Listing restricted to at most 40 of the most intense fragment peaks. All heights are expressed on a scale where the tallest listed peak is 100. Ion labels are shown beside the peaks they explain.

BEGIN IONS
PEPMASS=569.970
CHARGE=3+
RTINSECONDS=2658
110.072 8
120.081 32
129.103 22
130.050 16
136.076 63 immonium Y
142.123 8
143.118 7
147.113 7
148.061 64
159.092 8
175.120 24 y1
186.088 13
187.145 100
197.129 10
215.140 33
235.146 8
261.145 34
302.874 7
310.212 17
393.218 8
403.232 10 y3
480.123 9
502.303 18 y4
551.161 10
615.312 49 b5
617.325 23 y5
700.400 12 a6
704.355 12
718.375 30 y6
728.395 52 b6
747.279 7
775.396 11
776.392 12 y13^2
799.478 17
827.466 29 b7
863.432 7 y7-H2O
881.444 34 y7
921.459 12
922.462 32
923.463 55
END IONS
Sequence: RELSELVYTDVLDR (firm, 99%)
PTMs: none | Backbone bonds with an ion: 9 of 13 | Source protein: Marginal zone B- and B1-cell-specific protein (MZB1, Q8WU39) | Organism: Homo sapiens | Measured neutral mass: 1706.888 Da

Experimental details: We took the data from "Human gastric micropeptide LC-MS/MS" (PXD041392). Sample from Homo sapiens. Protease: trypsin. Spectra were recorded on Orbitrap Fusion Lumos using HCD fragmentation.